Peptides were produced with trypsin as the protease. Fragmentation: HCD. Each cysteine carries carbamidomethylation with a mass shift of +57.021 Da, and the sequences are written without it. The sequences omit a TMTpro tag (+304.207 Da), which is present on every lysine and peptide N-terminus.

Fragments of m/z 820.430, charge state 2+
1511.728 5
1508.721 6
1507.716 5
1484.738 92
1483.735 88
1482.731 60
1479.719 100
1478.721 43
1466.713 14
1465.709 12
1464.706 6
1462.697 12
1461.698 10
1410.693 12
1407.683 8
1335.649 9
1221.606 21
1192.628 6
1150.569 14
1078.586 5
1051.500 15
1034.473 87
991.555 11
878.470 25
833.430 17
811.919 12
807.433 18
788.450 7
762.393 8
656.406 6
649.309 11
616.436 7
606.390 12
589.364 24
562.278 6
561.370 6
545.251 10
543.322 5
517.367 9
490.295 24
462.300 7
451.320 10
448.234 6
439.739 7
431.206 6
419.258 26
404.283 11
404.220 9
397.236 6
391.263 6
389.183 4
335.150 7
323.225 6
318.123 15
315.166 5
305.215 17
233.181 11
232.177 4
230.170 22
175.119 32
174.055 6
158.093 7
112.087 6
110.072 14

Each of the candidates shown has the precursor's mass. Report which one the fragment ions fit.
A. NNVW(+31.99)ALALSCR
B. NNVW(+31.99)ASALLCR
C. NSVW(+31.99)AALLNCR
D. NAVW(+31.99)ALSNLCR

Candidate D. Compare the matched b and y ions: 4 for A, 6 for B, 6 for C and 18 for D.

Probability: 0.90
Interpreted peaks:
m/z 112.09: immonium R-NH3
m/z 158.09: y1-NH3
m/z 175.12: y1
m/z 305.22: cleaved tag
m/z 315.17: internal-LSN
m/z 318.12: y2-NH3
m/z 335.15: y2
m/z 389.18: internal-AVW(+31.99)
m/z 391.26: a1
m/z 419.26: b1
m/z 431.21: y3-NH3
m/z 448.23: y3
m/z 462.30: a2
m/z 490.30: b2
m/z 545.25: y4-NH3
m/z 561.37: a3
m/z 562.28: y4
m/z 589.36: b3
m/z 649.31: y5
m/z 762.39: y6
m/z 807.43: b4
m/z 811.92: prec-NH3 2+
m/z 833.43: y7
m/z 878.47: b5
m/z 991.56: b6
m/z 1034.47: y8-NH3
m/z 1051.50: y8
m/z 1078.59: b7
m/z 1150.57: y9
m/z 1192.63: b8
m/z 1221.61: y10